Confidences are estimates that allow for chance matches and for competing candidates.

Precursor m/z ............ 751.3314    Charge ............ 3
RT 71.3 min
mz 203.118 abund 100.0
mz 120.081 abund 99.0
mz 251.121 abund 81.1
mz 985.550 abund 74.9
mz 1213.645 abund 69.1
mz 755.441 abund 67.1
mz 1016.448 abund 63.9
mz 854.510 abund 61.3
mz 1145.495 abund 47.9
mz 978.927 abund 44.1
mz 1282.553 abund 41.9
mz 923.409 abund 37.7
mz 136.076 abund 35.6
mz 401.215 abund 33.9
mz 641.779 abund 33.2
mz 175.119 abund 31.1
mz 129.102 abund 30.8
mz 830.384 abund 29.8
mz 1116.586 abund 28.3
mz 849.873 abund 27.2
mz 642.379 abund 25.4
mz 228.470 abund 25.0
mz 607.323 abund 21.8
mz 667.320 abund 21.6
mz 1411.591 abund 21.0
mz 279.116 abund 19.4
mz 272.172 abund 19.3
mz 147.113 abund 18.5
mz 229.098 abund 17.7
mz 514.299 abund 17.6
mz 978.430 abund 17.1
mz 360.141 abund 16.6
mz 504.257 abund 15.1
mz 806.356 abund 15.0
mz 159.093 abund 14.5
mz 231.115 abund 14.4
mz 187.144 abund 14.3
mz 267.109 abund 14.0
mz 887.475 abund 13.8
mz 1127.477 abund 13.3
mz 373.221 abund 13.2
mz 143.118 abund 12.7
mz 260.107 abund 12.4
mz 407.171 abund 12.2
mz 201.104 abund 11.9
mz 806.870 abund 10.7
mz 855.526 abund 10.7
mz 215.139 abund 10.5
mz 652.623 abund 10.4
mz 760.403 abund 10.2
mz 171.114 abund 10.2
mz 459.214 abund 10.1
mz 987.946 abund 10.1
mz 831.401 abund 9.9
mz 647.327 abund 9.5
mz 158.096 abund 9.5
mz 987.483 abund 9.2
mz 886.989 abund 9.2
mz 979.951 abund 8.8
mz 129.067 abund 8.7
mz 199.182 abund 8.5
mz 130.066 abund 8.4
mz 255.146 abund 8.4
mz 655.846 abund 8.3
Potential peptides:
1. FMQFSSLEHEGEYYMTPR 99%
Elemental formula: C101H142N24O31S2
Calculated monoisotopic mass: 2250.9714 Da
Precursor mass error: +0.4 ppm
Protein match: Calcium uptake protein 2, mitochondrial (MICU2, Q8IYU8)
Protein positions: 90-107
Residues whose order the peaks leave open: F1-M2, S6-L7, G11-E12
Peak labels: y(1) = 175.119; y(2) = 272.172; y(3) = 373.221; y(4) = 504.257; y(5) = 667.320; y(6) = 830.384; y(8) = 1016.448; y(9) = 1145.495; y(10) = 1282.553; y(10)(2+) = 641.779; y(11) = 1411.591; y(13)(2+) = 806.356; y(14)(2+) = 849.873; y(15)(2+) = 923.409; b(2) = 279.116; b(3) = 407.171; y(2)-NH3 = 255.146; y(9)-H2O = 1127.477; y(16)-H2O(2+) = 978.430; y(16)-NH3(2+) = 978.927; a(2) = 251.121; int MQ = 260.107; int EH = 267.109; immonium F = 120.081; immonium Y = 136.076

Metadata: organism=Homo sapiens. Conditions of this sample: strain: HEK-293T; material: nuclear extract; extract: mNeonGreen-Trap immunoprecipitation. The protein sample was treated with trypsin for digestion. Which instrument and fragmentation? Orbitrap Exploris 480 and HCD.